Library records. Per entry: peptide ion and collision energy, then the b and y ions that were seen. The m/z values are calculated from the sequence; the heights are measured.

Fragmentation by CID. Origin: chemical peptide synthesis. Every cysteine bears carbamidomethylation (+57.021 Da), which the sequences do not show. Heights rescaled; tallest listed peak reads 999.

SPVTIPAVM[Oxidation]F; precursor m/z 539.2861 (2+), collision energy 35
166.086	120	y(1)
313.122	350	y(2)
385.208	20	b(4)
412.190	60	y(3)
483.227	30	y(4)
498.292	519	b(5)
580.280	999	y(5)
595.345	20	b(6)
666.382	60	b(7)
693.364	30	y(6)
765.451	350	b(8)
794.412	20	y(7)
912.486	310	b(9)

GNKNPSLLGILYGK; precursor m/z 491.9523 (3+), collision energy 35
204.134	50	y(2)
297.186	20	y(5)++
300.167	80	b(3)
325.697	30	y(6)++
356.193	140	b(7)++
367.198	280	y(3)
382.239	370	y(7)++
412.735	999	b(8)++
414.210	90	b(4)
438.781	100	y(8)++
441.246	170	b(9)++
480.282	260	y(4)
482.297	50	y(9)++
497.788	20	b(10)++
530.824	30	y(10)++
554.330	360	b(11)++
587.845	30	y(11)++
593.366	170	y(5)
598.294	70	b(6)
635.861	110	b(12)++
650.387	999	y(6)
651.893	50	y(12)++
664.372	30	b(13)++
708.914	10	y(13)++
711.378	350	b(7)
763.471	210	y(7)
824.462	20	b(8)
876.555	50	y(8)
881.484	20	b(9)

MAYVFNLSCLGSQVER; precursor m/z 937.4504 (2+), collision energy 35
304.162	60	y(2)
366.148	100	b(3)
403.230	140	y(3)
465.217	70	b(4)
531.289	100	y(4)
612.285	80	b(5)
618.321	320	y(5)
675.342	739	y(6)
705.346	20	y(12)++
726.328	50	b(6)
754.880	20	y(13)++
788.426	290	y(7)
836.412	130	y(14)++
839.412	270	b(7)
926.444	70	b(8)
948.457	370	y(8)
1035.489	999	y(9)
1086.475	100	b(9)
1148.573	260	y(10)
1199.559	260	b(10)
1256.580	180	b(11)
1262.616	430	y(11)
1343.612	60	b(12)
1409.684	430	y(12)
1471.671	120	b(13)
1508.753	80	y(13)
1570.739	110	b(14)
1699.782	110	b(15)

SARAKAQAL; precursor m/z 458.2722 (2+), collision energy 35
132.102	20	y(1)
159.076	40	b(2)
203.139	120	y(2)
257.658	40	b(5)++
293.177	110	b(6)++
315.178	160	b(3)
331.198	40	y(3)
357.206	260	b(7)++
379.238	490	y(7)++
386.215	180	b(4)
392.725	999	b(8)++
402.235	999	y(4)
414.756	320	y(8)++
514.310	350	b(5)
530.330	90	y(5)
585.347	519	b(6)
601.367	60	y(6)
713.405	230	b(7)
784.442	30	b(8)